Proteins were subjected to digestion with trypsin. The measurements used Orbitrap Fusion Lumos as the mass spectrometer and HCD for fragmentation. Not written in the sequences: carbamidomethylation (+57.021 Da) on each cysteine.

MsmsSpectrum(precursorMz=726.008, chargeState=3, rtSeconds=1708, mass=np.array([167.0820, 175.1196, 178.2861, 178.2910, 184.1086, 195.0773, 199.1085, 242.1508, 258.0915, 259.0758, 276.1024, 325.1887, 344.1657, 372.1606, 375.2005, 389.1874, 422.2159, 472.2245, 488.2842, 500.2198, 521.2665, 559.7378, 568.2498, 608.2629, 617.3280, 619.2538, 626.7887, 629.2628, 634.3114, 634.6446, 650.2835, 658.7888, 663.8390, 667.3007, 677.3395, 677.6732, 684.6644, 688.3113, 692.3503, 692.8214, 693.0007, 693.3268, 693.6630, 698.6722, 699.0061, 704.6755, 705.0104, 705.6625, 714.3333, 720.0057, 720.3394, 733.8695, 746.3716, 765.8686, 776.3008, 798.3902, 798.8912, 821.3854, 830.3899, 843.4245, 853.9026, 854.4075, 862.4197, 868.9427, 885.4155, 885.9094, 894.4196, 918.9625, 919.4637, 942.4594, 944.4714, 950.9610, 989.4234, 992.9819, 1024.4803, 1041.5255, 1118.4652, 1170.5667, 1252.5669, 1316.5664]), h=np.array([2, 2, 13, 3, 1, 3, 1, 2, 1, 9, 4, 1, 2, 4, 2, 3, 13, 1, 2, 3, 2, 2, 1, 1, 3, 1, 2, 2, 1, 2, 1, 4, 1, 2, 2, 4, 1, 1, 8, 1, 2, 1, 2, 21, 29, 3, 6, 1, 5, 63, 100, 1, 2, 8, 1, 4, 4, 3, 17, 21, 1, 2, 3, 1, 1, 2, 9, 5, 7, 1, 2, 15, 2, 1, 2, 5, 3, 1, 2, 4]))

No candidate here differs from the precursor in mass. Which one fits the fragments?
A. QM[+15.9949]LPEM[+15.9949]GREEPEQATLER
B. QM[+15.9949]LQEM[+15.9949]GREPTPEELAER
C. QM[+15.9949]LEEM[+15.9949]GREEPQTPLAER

B, sequence QM[+15.9949]LQEM[+15.9949]GREPTPEELAER. The matched b and y ions number 6 for A, 22 for B and 8 for C.

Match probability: 99%
Peaks accounted for: 175.1196 -> y1; 199.1085 -> int PT; 242.1508 -> int LQ; 258.0915 -> b2-18; 259.0758 -> b2-17; 276.1024 -> b2; 325.1887 -> b3-64; 372.1606 -> b3-17; 375.2005 -> y3; 389.1874 -> b3; 422.2159 -> y7^2; 488.2842 -> y4; 500.2198 -> b4-17; 521.2665 -> y9^2; 559.7378 -> b9-17^2; 568.2498 -> b9^2; 608.2629 -> b10-17^2; 617.3280 -> y5; 629.2628 -> b5-17; 634.3114 -> y16^3; 634.6446 -> y16^3 isotope; 658.7888 -> b11-17^2; 663.8390 -> y11^2; 667.3007 -> b11^2; 692.3503 -> y12^2; 704.6755 -> precursor-64^3; 705.0104 -> precursor-64^3 isotope; 720.0057 -> precursor-18^3; 720.3394 -> precursor-17^3; 733.8695 -> y13-64^2; 746.3716 -> y6; 765.8686 -> y13^2; 776.3008 -> b6-17; 798.3902 -> y14-64^2; 798.8912 -> y14-64^2 isotope; 821.3854 -> y14-18^2; 830.3899 -> y14^2; 843.4245 -> y7; 862.4197 -> y15-64^2; 885.4155 -> y15-18^2; 885.9094 -> y15-17^2; 894.4196 -> y15^2; 918.9625 -> y16-64^2; 919.4637 -> y16-64^2 isotope; 944.4714 -> y8; 950.9610 -> y16^2; 989.4234 -> b8-17; 1024.4803 -> y17^2; 1041.5255 -> y9; 1118.4652 -> b9-17; 1170.5667 -> y10; 1316.5664 -> b11-17